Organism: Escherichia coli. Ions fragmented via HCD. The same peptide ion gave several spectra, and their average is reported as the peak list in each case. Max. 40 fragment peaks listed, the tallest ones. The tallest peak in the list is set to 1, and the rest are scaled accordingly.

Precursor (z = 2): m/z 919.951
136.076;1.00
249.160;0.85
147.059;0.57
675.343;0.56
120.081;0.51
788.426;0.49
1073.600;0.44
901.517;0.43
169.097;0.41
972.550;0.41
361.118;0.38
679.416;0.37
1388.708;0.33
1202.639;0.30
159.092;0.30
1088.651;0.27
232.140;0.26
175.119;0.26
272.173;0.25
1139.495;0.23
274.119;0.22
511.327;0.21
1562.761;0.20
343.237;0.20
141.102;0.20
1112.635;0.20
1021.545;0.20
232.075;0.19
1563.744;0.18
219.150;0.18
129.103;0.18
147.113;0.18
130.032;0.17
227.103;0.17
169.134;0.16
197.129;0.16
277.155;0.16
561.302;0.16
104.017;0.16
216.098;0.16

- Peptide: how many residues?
  It contains 16 residues.

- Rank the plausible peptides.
  YIC(+71.04)GEETALINSLEGR
P(correct): 0.99
Not ruled out: -

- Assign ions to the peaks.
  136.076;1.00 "imm Y"
249.160;0.85 "a2"
147.059;0.57 "none"
675.343;0.56 "y6"
120.081;0.51 "none"
788.426;0.49 "y7"
1073.600;0.44 "y10"
901.517;0.43 "y8"
169.097;0.41 "none"
972.550;0.41 "y9"
361.118;0.38 "internal-C(+71.04)GE"
679.416;0.37 "none"
1388.708;0.33 "y13"
1202.639;0.30 "y11"
159.092;0.30 "none"
1088.651;0.27 "none"
232.140;0.26 "y2"
175.119;0.26 "y1"
272.173;0.25 "none"
1139.495;0.23 "none"
274.119;0.22 "none"
511.327;0.21 "none"
1562.761;0.20 "y14"
343.237;0.20 "none"
141.102;0.20 "none"
1112.635;0.20 "none"
1021.545;0.20 "none"
232.075;0.19 "internal-C(+71.04)G"
1563.744;0.18 "y14+i"
219.150;0.18 "none"
129.103;0.18 "none"
147.113;0.18 "none"
130.032;0.17 "none"
227.103;0.17 "none"
169.134;0.16 "none"
197.129;0.16 "none"
277.155;0.16 "b2"
561.302;0.16 "y5"
104.017;0.16 "none"
216.098;0.16 "none"